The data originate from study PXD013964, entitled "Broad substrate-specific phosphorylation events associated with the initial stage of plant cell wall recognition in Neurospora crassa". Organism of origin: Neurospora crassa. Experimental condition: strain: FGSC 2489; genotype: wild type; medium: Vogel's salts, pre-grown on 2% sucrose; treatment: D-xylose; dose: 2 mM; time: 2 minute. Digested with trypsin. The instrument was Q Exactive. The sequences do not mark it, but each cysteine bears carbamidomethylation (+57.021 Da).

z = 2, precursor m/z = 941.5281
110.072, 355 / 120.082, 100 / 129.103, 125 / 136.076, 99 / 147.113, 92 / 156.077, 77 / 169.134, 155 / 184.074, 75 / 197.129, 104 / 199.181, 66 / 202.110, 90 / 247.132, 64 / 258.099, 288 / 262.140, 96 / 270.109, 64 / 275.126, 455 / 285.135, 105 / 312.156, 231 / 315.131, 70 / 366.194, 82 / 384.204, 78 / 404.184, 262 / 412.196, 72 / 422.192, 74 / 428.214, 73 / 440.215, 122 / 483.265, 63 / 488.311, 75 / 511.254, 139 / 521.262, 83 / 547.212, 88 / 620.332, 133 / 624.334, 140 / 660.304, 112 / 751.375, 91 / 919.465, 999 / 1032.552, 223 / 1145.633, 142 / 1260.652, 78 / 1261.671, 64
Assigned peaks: 919.465 [y8]; 312.156 [int(PVD)]; 1032.552 [y9]; 1145.633 [y10]; 624.334 [int(PVDQAL)]; 511.254 [int(PVDQA)]; 440.215 [int(PVDQ)]; 136.076 [immonium Y]; 751.375 [y6]; 428.214 [int(DQAL)]; 315.131 [int(DQA)]; 199.181 [a2]
Candidate: LLPVDQALLPAPSYTQR (confidence 90%)
Molecular formula: C86H140N22O25 | Precursor mass error: +3.0 ppm | Cleavages seen: 4 of 16 | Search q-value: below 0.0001 | Measured neutral mass: 1881.042 Da | Residues whose order the peaks leave open: L1-A7, P10-A11, P12-R17